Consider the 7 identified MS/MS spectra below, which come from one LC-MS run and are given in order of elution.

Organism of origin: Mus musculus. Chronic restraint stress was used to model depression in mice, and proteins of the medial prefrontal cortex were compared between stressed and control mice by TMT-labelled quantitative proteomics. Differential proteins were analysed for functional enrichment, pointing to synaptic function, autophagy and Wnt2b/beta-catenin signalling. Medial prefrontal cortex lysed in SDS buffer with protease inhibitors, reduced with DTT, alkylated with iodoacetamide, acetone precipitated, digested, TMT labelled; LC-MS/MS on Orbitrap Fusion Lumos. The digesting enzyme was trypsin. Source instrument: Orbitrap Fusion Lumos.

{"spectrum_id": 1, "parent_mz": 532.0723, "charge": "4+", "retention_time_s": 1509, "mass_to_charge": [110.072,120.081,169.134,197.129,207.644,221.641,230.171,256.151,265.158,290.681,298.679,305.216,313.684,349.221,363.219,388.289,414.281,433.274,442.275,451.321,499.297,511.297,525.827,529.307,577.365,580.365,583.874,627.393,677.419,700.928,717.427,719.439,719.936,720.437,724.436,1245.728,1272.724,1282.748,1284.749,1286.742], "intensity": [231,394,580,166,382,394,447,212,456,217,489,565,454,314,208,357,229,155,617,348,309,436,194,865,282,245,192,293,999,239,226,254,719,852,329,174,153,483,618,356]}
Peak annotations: y1 = 451.32 | y2 = 580.37 | y3 = 677.42 | y5(2+) = 583.87 | y6(2+) = 627.39 | y7(2+) = 700.93 | b1 = 442.28 | b1(2+) = 221.64 | b2 = 529.31 | b2(2+) = 265.16 | b3(2+) = 313.68 | b4(2+) = 363.22 | b2-H2O = 511.30 | b2-H2O(2+) = 256.15 | a1 = 414.28 | int. PV-CO = 169.13 | int. PV = 197.13 | int. SGK[TMTpro] = 577.37 | int. FSGK[TMTpro] = 724.44 | imm H = 110.07 | imm F = 120.08 | intact tag = 305.22
ID: [TMTpro]-HSPVFSGK[TMTpro]PEK[TMTpro], high
Molecular formula: C79[13C]21H160N18[15N]6O25
Bonds covered: 9 of 10
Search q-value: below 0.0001
Protein's organism: Mus musculus

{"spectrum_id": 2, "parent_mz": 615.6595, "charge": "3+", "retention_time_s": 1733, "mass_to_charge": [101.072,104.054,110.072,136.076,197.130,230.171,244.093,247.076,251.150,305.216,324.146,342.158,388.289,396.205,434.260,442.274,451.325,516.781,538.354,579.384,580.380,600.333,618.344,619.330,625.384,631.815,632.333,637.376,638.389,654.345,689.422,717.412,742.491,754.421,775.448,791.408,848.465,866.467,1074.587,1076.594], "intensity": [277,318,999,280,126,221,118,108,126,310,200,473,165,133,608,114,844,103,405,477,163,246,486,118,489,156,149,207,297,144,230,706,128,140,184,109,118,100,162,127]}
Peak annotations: y1 = 451.33 | y2 = 538.35 | y3 = 625.38 | y4 = 754.42 | b1 = 434.26 | b3 = 618.34 | b4 = 717.41 | b5 = 848.47 | b3-H2O = 600.33 | a4 = 689.42 | int. DQ = 244.09 | int. MD = 247.08 | imm Q = 101.07 | imm M = 104.05 | intact tag = 305.22
ID: [TMTpro]-EPSVMDQESSK[TMTpro], high
Molecular formula: C65[13C]14H131N15[15N]4O28S
Bonds covered: 8 of 10
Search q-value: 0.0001
Protein's organism: Mus musculus

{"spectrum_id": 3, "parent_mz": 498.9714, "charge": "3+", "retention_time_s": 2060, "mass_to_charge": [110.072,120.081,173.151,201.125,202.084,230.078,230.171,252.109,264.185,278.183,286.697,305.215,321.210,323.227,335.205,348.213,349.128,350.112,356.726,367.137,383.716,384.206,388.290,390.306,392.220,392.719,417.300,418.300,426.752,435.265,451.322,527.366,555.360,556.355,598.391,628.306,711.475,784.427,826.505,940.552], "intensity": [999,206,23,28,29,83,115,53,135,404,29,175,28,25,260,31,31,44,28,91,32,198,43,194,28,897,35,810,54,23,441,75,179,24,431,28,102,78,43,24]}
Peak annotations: y1 = 451.32 | y2 = 598.39 | y3 = 711.48 | y4 = 826.51 | y5 = 940.55 | b1 = 418.30 | b2 = 555.36 | b2(2+) = 278.18 | b3(2+) = 335.21 | b4 = 784.43 | b4(2+) = 392.72 | b4-H2O(2+) = 383.72 | b4-NH3(2+) = 384.21 | a1 = 390.31 | a2 = 527.37 | int. ND-CO = 202.08 | int. ND = 230.08 | int. HN = 252.11 | int. HND = 367.14 | imm H = 110.07 | imm F = 120.08 | intact tag = 305.22
ID: [TMTpro]-LHNDLFK[TMTpro], high
Molecular formula: C57[13C]14H113N13[15N]4O17
Bonds covered: 6 of 6
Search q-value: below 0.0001

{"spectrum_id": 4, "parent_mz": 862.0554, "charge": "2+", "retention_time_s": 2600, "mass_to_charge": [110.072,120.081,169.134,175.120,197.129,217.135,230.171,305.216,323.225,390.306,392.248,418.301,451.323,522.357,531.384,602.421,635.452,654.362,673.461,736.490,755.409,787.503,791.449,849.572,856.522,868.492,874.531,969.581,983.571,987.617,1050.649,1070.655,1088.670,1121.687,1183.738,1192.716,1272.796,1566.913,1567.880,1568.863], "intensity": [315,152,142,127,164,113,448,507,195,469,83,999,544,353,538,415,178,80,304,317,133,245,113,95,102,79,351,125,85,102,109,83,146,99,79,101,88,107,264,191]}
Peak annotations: y1 = 451.32 | y2 = 522.36 | y3 = 635.45 | y4 = 736.49 | y5 = 849.57 | y7 = 1050.65 | y8 = 1121.69 | y9 = 1192.72 | b1 = 418.30 | b2 = 531.38 | b3 = 602.42 | b4 = 673.46 | b5 = 787.50 | b6 = 874.53 | b7 = 987.62 | b8 = 1088.67 | b10 = 1272.80 | b6-H2O = 856.52 | b8-H2O = 1070.66 | b9-H2O = 1183.74 | a1 = 390.31 | intact tag = 305.22
ID: [TMTpro]-IIAANSITLAK[TMTpro], high
Molecular formula: C66[13C]14H141N15[15N]4O21
Bonds covered: 10 of 10
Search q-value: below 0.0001
Protein's organism: Mus musculus

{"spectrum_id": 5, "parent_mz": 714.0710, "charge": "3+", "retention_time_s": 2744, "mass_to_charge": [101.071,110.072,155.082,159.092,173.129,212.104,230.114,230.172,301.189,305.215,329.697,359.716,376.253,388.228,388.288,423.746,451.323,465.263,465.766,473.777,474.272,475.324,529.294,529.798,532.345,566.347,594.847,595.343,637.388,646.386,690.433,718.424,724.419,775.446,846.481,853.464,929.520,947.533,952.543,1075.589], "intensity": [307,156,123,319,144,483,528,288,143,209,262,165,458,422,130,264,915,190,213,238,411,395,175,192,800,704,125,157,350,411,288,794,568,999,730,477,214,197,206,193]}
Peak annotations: y1 = 451.32 | y2 = 566.35 | y3 = 637.39 | y4 = 724.42 | y5 = 853.46 | b1 = 376.25 | b2 = 475.32 | b3 = 532.35 | b4 = 718.42 | b5 = 775.45 | b6 = 846.48 | b7 = 947.53 | b8 = 1075.59 | b7-H2O = 929.52 | a4 = 690.43 | int. TQ-H2O = 212.10 | int. TQ = 230.11 | imm Q = 101.07 | imm W = 159.09 | intact tag = 305.22
ID: [TMTpro]-AVGWGATQLVESADK[TMTpro], high
Molecular formula: C83[13C]14H156N20[15N]4O29
Bonds covered: 13 of 14
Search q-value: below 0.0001
Protein's organism: Mus musculus

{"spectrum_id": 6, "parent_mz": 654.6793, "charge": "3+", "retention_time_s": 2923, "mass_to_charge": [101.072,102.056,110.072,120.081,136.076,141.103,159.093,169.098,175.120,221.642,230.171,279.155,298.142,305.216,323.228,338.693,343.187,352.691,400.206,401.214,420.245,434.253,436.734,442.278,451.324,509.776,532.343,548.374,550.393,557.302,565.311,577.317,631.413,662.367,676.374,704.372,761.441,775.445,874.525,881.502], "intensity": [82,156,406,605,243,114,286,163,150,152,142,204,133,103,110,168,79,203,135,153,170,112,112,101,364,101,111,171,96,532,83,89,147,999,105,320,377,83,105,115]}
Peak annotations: y1 = 175.12 | y5 = 565.31 | y6 = 662.37 | y7 = 775.45 | b1 = 442.28 | b1(2+) = 221.64 | b2 = 557.30 | b2(2+) = 279.16 | b3 = 704.37 | b3(2+) = 352.69 | b4(2+) = 401.21 | b5(2+) = 436.73 | a3 = 676.37 | int. PA-CO = 141.10 | int. PA = 169.10 | int. PAE = 298.14 | imm E = 102.06 | imm H = 110.07 | imm F = 120.08 | imm W = 159.09 | intact tag = 305.22
ID: [TMTpro]-HDFPAEWIPATFAR, high
Molecular formula: C87[13C]7H133N21[15N]2O23
Bonds covered: 9 of 13
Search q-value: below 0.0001
Protein's organism: Mus musculus

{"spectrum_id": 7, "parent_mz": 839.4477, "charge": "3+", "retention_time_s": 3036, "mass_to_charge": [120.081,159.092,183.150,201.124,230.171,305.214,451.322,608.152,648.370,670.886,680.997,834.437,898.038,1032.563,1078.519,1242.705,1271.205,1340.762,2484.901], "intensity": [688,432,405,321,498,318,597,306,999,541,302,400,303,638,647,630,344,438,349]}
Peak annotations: y9 = 1032.56 | y11 = 1242.71 | b3 = 648.37 | b4 = 834.44 | b6 = 1078.52 | imm F = 120.08 | imm W = 159.09 | intact tag = 305.21
ID: [TMTpro]-SQQWEDVPPIFGVQQQVAR, fairly high
Molecular formula: C107[13C]7H175N29[15N]2O33
Bonds covered: 5 of 18
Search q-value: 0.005
Protein's organism: Mus musculus